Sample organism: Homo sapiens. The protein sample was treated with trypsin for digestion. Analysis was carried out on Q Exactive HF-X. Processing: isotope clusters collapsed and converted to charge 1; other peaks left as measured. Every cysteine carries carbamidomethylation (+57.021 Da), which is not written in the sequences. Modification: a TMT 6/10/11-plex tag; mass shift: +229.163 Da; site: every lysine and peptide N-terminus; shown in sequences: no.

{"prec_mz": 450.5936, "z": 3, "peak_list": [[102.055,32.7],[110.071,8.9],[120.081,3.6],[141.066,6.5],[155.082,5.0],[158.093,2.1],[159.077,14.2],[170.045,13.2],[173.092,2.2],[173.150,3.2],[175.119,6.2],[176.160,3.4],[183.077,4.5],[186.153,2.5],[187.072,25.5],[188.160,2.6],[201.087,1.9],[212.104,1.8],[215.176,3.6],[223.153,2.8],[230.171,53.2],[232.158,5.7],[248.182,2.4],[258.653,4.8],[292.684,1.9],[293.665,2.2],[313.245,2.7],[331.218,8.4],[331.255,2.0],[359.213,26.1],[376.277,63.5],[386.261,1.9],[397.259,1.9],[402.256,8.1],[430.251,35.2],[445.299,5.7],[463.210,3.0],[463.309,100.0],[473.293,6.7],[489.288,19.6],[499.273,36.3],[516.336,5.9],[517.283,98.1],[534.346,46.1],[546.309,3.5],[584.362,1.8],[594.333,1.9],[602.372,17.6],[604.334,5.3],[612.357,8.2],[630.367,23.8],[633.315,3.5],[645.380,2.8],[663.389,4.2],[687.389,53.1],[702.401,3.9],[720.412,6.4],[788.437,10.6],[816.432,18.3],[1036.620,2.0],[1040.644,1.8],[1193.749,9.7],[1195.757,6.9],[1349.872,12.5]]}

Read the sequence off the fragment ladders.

In neutral form, the 3+ precursor at m/z 450.5936 has a mass of 1348.759 Da.

y series | from C-terminus | start H2O + H+ (19.018):
y1 376.277: +357.259 = K(+229.16)
y2 463.309: +87.032 = S
y3 534.346: +71.037 = A
y4 663.389: +129.043 = E
y5 720.412: +57.023 = G
Delta mass, final y ion to intact peptide (MH+): 629.35 = an unread stretch

b series, reading in from the N-terminus, initial value a proton (1.007):
b1 359.213: +358.206 = E with the terminal +229.16
b2 430.251: +71.038 = A
b3 517.283: +87.032 = S
b4 630.367: +113.084 = L/I
b5 687.389: +57.022 = G
b6 816.432: +129.043 = E
The whole peptide (MH+ - H2O) lies 515.32 above the last b ion, matching an unread stretch

Match = EASLGEASK, mass (calc.) = 1348.760 Da. The masses do not tell L from I, so that choice is not read from the ladders.

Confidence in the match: high, 99%
Peak assignments: y2+ (463.309), b3+ (517.283), y1+ (376.277), tag ion (230.171), b5+ (687.389), y3+ (534.346), b3-H2O+ (499.273), b2+ (430.251), imm E (102.055), b1+ (359.213), internal GE (187.072), b4+ (630.367), a3+ (489.288), b6+ (816.432), a4+ (602.372), internal AS (159.077), a6+ (788.437), a1+ (331.218), b4-H2O+ (612.357), a2+ (402.256), internal AS-H2O (141.066), y5+ (720.412), y3-H2O+ (516.336), y2-H2O+ (445.299), y2++ (232.158), internal EA-H2O (183.077), y4+ (663.389), y5-H2O+ (702.401), y4-H2O+ (645.380), y2-H2O++ (223.153), internal EA-CO (173.092), internal EA (201.087)